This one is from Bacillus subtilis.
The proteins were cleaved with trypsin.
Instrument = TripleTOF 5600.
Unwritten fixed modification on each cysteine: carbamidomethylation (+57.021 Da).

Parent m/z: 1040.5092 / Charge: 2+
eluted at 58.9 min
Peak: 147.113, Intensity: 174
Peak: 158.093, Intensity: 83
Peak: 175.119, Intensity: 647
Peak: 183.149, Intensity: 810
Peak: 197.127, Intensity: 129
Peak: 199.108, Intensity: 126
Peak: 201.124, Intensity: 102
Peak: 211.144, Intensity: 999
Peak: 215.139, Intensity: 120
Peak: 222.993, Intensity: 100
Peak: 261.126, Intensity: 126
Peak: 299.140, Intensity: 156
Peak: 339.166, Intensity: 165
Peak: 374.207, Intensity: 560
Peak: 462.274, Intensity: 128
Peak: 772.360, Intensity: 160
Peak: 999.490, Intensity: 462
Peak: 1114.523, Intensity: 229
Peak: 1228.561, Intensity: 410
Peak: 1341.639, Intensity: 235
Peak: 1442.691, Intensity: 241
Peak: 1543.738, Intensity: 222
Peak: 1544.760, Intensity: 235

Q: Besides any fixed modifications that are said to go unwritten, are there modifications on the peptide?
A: No reportable modification.

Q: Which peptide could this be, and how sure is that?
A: PLYYTTINDQVYFASER
Estimated probability: 99%

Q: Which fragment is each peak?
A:
m/z 175.119: y1
m/z 772.360: y6
m/z 999.490: y8
m/z 1114.523: y9
m/z 1228.561: y10
m/z 1341.639: y11
m/z 1442.691: y12
m/z 1543.738: y13
m/z 211.144: b2
m/z 374.207: b3
m/z 158.093: y1-NH3
m/z 183.149: a2
m/z 197.127: internal-TI-H2O
m/z 215.139: internal-TI

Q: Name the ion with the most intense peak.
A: Peak at m/z 211.144, assigned b2: the first 2 residues (PL), charge 1+.